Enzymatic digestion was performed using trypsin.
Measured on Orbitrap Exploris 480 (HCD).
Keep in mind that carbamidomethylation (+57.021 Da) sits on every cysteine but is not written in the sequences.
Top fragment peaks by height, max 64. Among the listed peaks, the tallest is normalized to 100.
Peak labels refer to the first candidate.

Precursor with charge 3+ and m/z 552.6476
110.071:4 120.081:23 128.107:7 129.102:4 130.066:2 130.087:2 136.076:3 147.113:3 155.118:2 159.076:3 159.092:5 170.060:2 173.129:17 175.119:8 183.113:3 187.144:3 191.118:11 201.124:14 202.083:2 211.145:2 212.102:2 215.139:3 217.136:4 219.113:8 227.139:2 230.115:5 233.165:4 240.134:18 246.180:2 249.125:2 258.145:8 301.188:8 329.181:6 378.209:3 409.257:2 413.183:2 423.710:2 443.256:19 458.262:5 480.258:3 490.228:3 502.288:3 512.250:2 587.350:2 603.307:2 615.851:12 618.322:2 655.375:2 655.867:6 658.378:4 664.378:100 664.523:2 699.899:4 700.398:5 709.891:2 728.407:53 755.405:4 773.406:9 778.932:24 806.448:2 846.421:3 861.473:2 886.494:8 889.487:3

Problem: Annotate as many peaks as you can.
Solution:
imm Y	136.076
internal-TG	159.076
a2	173.129
y1	175.119
b2-H2O	183.113
b2	201.124
internal-PGG	212.102
internal-TGA	230.115
b3-H2O	240.134
b3	258.145
a4	301.188
b4	329.181
y6++	409.257
y8++	502.288
y11++	615.851
y12-H2O++	655.375
y12-NH3++	655.867
y12++	664.378
y13++	699.899
y13++ isotope	700.398
y14++	728.407
y15++	778.932

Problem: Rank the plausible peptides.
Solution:
1) VTGAPGGLGELLRPYR (prob. 0.99)